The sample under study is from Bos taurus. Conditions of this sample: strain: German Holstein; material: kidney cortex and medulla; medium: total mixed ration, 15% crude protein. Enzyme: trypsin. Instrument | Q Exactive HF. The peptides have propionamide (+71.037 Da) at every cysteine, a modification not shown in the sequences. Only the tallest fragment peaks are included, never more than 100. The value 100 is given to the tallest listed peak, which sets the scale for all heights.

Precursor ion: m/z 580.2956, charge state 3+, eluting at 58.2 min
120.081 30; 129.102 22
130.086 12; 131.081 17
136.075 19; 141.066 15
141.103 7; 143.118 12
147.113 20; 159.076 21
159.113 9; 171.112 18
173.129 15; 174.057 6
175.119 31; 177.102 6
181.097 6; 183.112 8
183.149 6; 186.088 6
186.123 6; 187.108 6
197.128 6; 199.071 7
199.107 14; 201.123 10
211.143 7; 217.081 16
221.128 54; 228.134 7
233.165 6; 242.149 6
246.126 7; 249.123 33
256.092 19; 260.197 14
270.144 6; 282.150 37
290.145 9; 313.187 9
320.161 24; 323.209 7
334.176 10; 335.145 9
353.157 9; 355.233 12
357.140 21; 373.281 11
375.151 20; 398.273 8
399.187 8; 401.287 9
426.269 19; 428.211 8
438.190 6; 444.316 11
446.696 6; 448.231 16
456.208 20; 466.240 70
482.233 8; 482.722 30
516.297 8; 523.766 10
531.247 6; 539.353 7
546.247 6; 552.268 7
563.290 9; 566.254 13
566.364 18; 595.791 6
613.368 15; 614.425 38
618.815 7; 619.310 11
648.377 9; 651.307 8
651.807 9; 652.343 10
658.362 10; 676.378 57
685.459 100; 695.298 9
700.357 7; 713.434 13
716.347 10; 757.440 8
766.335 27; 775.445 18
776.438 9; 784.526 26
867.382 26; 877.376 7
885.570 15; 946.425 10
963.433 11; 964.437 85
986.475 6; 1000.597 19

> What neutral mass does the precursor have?
M = (m/z − 1.00728) × 3 = 1737.865 Da.

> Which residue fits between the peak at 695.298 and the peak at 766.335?
For a gap of 71.037, the match is alanine (A), with residue mass 71.037.

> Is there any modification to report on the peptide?
Yes, the peptide is modified: deamidation on Q14.

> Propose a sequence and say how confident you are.
HGGTIPIVPTAEFQ[Deamidated]DR (0.98)

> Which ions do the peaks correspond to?
120.08 imm. F, 175.12 y1, 270.14 int(PTA), 282.15 b6²⁺, 290.15 y2, 335.15 b4-H2O, 353.16 b4, 399.19 int(PTAE), 448.23 b5-H2O, 466.24 b5, 482.72 y8²⁺, 563.29 b6, 566.25 y4, 648.38 a7, 658.36 b7-H2O, 676.38 b7, 695.30 y5, 757.44 b8-H2O, 766.34 y6, 775.45 b8, 867.38 y7, 946.43 y8-H2O, 964.44 y8

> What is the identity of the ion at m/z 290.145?
m/z: 290.145 | Ion: y2 | Description: the last 2 residues (DR), charge 1+

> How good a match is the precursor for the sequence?
The m/z calculates to 580.2968, so the error is -2.1 ppm.

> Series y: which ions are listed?
y1, y2, y4, y5, y6, y7 and y8.

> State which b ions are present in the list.
b4, b5, b6, b7 and b8.